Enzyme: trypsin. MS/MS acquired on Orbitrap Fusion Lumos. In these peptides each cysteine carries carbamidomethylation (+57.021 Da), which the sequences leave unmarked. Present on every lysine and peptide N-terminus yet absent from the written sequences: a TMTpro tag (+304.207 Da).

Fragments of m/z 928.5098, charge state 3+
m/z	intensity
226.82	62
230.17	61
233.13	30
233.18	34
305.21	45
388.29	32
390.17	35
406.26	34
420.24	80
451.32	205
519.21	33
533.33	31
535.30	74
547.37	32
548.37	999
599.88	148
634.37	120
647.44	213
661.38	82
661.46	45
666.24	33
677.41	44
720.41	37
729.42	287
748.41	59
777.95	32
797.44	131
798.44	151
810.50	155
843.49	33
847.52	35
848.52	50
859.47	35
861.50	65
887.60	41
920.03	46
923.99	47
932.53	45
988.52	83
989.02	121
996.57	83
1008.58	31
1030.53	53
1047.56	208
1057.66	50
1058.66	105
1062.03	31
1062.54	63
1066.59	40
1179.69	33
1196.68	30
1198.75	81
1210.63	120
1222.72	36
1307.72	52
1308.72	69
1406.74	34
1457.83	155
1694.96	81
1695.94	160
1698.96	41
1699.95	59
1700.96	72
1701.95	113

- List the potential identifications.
  1) RLVITPVDGSDPYEEM(ox)IPK	0.99

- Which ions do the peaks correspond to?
  548.37  y2+
729.42  b11++
451.32  y1+
1457.83  b11+
599.88  b8++
989.02  b15++ iso1
988.52  b15++
1198.75  b8+
1062.54  b16++ iso1
923.99  b14++
305.21  whole tag
661.46  y3+
887.60  b5+
720.41  b11-H2O++
390.17  internal PYE
859.47  b13++
519.21  internal PYEE
666.24  internal PYEEM(ox)
777.95  b12++
1062.03  b16++
Likely also present: TEVYPIGIEPK (2+, m/z 927.54): b2+ 535.30, b3+ 634.37, y3+ 677.41, b4+ 797.44, y5+ 847.52, y7+ 1057.66